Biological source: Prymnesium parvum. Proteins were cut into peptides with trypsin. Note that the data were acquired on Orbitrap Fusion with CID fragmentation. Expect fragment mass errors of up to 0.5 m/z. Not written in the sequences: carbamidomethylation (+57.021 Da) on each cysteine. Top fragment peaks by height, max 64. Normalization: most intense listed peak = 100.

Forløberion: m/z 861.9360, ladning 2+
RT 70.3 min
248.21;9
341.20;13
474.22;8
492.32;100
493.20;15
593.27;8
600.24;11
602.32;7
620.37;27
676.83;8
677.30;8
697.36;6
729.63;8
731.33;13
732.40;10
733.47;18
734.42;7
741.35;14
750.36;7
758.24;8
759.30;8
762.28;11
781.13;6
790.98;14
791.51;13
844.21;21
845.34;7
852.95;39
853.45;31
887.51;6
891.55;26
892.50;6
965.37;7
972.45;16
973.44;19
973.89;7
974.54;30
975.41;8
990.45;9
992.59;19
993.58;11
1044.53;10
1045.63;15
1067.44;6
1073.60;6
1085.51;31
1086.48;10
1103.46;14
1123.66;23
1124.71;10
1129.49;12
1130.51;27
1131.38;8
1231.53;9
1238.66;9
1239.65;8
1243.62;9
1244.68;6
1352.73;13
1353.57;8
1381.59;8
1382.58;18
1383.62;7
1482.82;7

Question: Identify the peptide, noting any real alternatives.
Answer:
1. AAVENDMTGTLKPFTK (confidence 0.99)

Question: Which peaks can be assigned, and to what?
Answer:
y2	248.21
y4	492.32
y5	620.37
y6	733.47
y8	891.55
y9	992.59
y10	1123.66
y11	1238.66
y12	1352.73
y12(2+)	676.83
y13(2+)	741.35
y14(2+)	790.98
b6	600.24
b7	731.33
b10	990.45
b11	1103.46
b12	1231.53
y4-18	474.22
y5-18	602.32
y9-18	974.54
b10-18	972.45
b10-17	973.44
b11-18	1085.51
p-18(2+)	852.95
y4 M+1	493.20
y6 M+1	734.42
y8 M+1	892.50
y9-18 M+1	975.41
y9 M+1	993.58
y10 M+1	1124.71
y11 M+1	1239.65
y12 M+1	1353.57